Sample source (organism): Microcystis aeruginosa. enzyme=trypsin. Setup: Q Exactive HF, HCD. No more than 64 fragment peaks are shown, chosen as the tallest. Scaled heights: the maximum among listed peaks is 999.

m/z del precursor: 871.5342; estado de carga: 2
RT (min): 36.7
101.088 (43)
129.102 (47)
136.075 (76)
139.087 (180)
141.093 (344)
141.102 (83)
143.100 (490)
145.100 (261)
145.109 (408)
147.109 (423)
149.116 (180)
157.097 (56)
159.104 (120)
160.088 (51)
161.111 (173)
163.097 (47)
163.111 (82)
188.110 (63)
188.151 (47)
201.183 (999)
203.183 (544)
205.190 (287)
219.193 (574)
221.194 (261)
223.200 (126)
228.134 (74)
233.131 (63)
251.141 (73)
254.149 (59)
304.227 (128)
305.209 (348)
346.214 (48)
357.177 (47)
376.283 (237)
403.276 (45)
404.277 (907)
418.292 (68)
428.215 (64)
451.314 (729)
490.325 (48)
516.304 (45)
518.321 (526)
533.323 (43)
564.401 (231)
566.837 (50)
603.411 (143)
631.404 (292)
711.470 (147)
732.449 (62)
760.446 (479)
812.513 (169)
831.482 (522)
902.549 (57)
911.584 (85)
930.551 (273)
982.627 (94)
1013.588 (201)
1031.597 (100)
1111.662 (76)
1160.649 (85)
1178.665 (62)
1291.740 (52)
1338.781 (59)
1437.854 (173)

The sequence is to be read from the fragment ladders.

The precursor at m/z 871.5342 with charge 2+ has a neutral mass of 1741.054 Da.

The y-ion series, read from the C-terminus, with a start of 19.018 (water plus a proton):
y1 451.314: +432.296 = K(+304.21)
y2 564.401: +113.087 = L/I
y3 711.470: +147.069 = F
y4 812.513: +101.043 = T
y5 911.584: +99.071 = V
y6 982.627: +71.043 = A
y7 1111.662: +129.035 = E
y9 1338.781: +227.119 = a mass that would fit A + R, or L/I + N, or Q + V
From: last y ion; to: whole peptide (MH+); difference: 403.28 = V with the terminal +304.21

From a start of one proton (1.007), the b ions read from the N-terminal end:
b1 404.277: +403.270 = V with the terminal +304.21
b2 518.321: +114.044 = N
b3 631.404: +113.083 = L/I
b4 760.446: +129.042 = E
b5 831.482: +71.036 = A
b6 930.551: +99.069 = V
b7 1031.597: +101.046 = T
b8 1178.665: +147.068 = F
b9 1291.740: +113.075 = L/I
What is left from the last b ion to MH+ less water: 432.31 = K(+304.21)

Record: peptide [iTRAQ8plex]-VNLEAVTFLK[iTRAQ8plex], matched; mass 1741.060 Da, calculated. The mass differences alone cannot distinguish L from I.

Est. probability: 0.99
Labelled peaks:
y1 +K[iTRAQ8plex] 451.31
y2 +L 564.40
y3 +F 711.47
y4 +T 812.51
y5 +V 911.58
y6 +A 982.63
y7 +E 1111.66
y9 +NL 1338.78
b1 +[iTRAQ8plex]-V 404.28
b2 +N 518.32
b3 +L 631.40
b4 +E 760.45
b5 +A 831.48
b6 +V 930.55
b7 +T 1031.60
b8 +F 1178.67
b9 +L 1291.74
b7-H2O 1013.59
b8-H2O 1160.65
a1 376.28
a2 490.33
a3 603.41
a4 732.45
a6 902.55
int NL 228.13
int NLE 357.18
int NLEA 428.22
cleaved tag 305.21